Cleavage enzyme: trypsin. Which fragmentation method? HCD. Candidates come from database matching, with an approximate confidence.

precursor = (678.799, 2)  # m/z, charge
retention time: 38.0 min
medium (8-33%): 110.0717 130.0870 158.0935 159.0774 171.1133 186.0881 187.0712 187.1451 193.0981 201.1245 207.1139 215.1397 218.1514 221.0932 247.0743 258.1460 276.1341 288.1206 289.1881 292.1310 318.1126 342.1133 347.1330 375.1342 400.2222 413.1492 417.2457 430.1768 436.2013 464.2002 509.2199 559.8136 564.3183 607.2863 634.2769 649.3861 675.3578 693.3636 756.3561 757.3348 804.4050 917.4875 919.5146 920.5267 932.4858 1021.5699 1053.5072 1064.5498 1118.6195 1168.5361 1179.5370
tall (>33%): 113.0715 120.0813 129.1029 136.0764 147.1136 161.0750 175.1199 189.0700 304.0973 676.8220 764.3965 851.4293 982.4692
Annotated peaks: {"851.4293": "y8", "304.0973": "b3", "161.0750": "a2", "120.0813": "imm. F", "189.0700": "b2", "129.1029": "y1-H2O", "147.1136": "y1", "982.4692": "y9", "764.3965": "y7", "564.3183": "y5", "289.1881": "y3", "375.1342": "b4", "130.0870": "y1-NH3", "693.3636": "y6", "159.0774": "int. SA", "187.0712": "int. DA", "1168.5361": "y11", "417.2457": "y4", "288.1206": "int. SAE", "276.1341": "int. FQ", "1053.5072": "y10", "218.1514": "y2", "318.1126": "int. MDA", "247.0743": "int. MD", "400.2222": "y4-NH3", "201.1245": "y2-NH3"}
Assignment: GMDAMSAEFQAAK (0.99)
Mods: none
Elemental formula: C56H89N15O20S2
Calculated monoisotopic mass: 1355.5850 Da
Share of listed intensity explained: 51%
Bonds covered: 11 of 12
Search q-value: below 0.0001
Neutral mass: 1355.583 Da
Stretches of unproven order: G1-M2